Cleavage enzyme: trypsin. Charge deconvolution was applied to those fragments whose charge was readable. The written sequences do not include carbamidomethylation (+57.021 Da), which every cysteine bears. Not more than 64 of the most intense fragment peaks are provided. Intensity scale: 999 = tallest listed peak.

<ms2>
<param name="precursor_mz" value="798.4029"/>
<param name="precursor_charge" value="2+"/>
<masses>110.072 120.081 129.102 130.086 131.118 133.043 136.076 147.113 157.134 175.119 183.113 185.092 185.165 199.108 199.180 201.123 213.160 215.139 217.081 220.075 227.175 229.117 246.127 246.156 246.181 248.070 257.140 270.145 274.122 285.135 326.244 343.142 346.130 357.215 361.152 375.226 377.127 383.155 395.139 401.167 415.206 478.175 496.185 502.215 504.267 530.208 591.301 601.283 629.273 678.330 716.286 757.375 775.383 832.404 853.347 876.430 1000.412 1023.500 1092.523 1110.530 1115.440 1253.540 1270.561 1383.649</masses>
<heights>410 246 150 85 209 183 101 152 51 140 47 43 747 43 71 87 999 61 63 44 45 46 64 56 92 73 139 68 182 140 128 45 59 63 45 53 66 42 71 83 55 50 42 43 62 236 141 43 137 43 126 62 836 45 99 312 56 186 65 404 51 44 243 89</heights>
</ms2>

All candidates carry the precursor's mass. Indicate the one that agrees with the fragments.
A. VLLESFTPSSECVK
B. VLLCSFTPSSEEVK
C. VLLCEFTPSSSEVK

B, VLLCSFTPSSEEVK. b and y ion matches: 6 for A, 14 for B and 8 for C.

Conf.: 99%
Ions assigned: y1 +K (147.113), y2 +V (246.181), y3 +E (375.226), y4 +E (504.267), y5 +S (591.301), y6 +S (678.330), y7 +P (775.383), y8 +T (876.430), y9 +F (1023.500), y10 +S (1110.530), y11 +C (1270.561), y12 +L (1383.649), b2 +VL (213.160), b3 +L (326.244), y1-H2O (129.102), y1-NH3 (130.086), y3-H2O (357.215), y7-H2O (757.375), y11-NH3 (1253.540), a2 (185.165), int(PS) (185.092), int(TP) (199.108), int(LL-CO) (199.180), int(EV-CO) (201.123), int(SE) (217.081), int(CS-CO) (220.075), int(LL) (227.175), int(EV) (229.117), int(LC-CO) (246.127), int(CS) (248.070), int(LC) (274.122), int(LCS-H2O) (343.142), int(LCS) (361.152), int(CSF-H2O) (377.127), int(CSF) (395.139), int(PSSE) (401.167), int(CSFT) (496.185), int(PSSEE) (530.208), Imm-F (120.081), Imm-C(cam) (133.043)